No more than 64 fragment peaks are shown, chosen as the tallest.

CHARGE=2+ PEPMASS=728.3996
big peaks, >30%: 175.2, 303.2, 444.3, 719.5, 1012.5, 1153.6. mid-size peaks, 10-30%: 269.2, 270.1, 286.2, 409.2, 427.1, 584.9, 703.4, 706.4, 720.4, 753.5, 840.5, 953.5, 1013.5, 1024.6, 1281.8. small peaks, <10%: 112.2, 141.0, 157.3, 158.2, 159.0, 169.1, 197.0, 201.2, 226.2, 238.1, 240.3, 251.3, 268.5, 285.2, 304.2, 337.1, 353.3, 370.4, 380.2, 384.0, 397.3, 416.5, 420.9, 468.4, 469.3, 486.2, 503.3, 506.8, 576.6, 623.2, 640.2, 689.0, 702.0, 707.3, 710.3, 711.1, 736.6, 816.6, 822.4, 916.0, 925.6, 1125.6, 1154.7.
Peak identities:
303.2  y(2)
1012.5  y(9)
1153.6  b(11)
719.5  precursor-H2O²⁺
444.3  b(4)
175.2  y(1)
953.5  b(9)
286.2  y(2)-NH3
584.9  y(10)²⁺
753.5  b(7)
1024.6  b(10)
1281.8  b(12)
703.4  y(6)
409.2  y(7)²⁺
427.1  b(4)-NH3
840.5  b(8)
1013.5  y(9) 13C
925.6  a(9)
1125.6  a(11)
816.6  y(7)
285.2  y(2)-H2O
822.4  b(8)-H2O
141.0  b(2)-H2O
503.3  y(4)
486.2  y(4)-NH3
506.8  y(9)²⁺
1154.7  b(11) 13C
Likeliest peptide: GTERPVISIAEQR
Estimated probability: 99%
Elemental formula: C61H106N20O21 | Calculated mass: 1454.7841 Da | Error: +0.3 ppm | Bond coverage: 9 of 12 | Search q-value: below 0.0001 | Organism: Salmonella phage | Measured neutral mass: 1454.785 Da | Residues the ladder does not order: G1-E3, P5-V6

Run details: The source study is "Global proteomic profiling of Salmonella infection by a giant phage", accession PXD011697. The sample was obtained from Salmonella phage SPN3US. Sample conditions: material: cells; medium: M9CA medium with glucose. Proteins were cut into peptides with trypsin. Mass spectrometer used: Orbitrap Fusion Lumos. Expect fragment mass errors of up to 0.5 m/z.